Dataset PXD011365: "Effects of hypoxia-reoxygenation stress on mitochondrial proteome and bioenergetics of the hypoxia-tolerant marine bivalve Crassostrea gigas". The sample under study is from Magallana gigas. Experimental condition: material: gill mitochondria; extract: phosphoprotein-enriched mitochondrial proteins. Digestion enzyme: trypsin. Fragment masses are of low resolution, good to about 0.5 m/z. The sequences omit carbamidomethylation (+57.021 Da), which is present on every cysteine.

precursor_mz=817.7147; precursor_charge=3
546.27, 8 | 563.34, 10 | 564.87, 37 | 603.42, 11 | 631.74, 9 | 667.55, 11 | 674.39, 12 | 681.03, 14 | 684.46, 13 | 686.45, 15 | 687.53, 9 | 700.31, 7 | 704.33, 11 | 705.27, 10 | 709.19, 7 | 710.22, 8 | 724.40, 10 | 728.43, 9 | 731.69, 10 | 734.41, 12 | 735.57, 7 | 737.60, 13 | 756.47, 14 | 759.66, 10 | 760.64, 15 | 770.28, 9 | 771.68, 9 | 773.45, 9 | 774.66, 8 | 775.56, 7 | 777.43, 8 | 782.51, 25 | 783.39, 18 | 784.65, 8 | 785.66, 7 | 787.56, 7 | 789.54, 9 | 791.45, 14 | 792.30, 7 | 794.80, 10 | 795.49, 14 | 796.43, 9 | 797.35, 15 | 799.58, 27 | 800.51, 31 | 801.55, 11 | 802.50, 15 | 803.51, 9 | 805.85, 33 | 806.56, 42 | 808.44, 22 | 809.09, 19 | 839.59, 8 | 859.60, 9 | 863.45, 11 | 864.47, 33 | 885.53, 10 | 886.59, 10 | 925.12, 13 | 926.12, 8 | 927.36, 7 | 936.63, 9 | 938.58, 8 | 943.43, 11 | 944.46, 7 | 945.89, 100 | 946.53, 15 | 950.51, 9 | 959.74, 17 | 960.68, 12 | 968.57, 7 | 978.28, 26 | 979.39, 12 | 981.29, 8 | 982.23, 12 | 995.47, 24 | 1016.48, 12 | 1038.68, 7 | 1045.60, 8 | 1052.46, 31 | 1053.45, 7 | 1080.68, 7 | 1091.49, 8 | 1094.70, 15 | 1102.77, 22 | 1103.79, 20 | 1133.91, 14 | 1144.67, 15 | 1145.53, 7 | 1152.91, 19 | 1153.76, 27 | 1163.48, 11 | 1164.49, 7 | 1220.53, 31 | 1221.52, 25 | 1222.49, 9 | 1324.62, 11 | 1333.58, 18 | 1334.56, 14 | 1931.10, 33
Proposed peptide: KLESDIQAMQTDLDEMNNEVK (high)
Modified residues: none; Chemical formula: C100H167N27O40S2; Calculated mass: 2450.1305 Da; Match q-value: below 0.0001
Fragment ions: 978.28 y8; 1152.91 b20^2 or y20-H2O^2; 797.35 b7-NH3; 1094.70 b19-H2O^2; 686.45 b6; 1144.67 b10; 681.03 b12^2; 925.12 b16^2; 737.60 b13^2; 979.39 y8 isotope; 982.23 b17^2; 1016.48 b9; 734.41 y6; 863.45 y7; 603.42 y5; 885.53 b8; 794.80 b14^2; 859.60 b15^2; 728.43 b13-H2O^2; 687.53 b6 isotope; 546.27 y9^2; 1091.49 y9; 735.57 y6 isotope; 1145.53 b10 isotope; 709.19 y12-H2O^2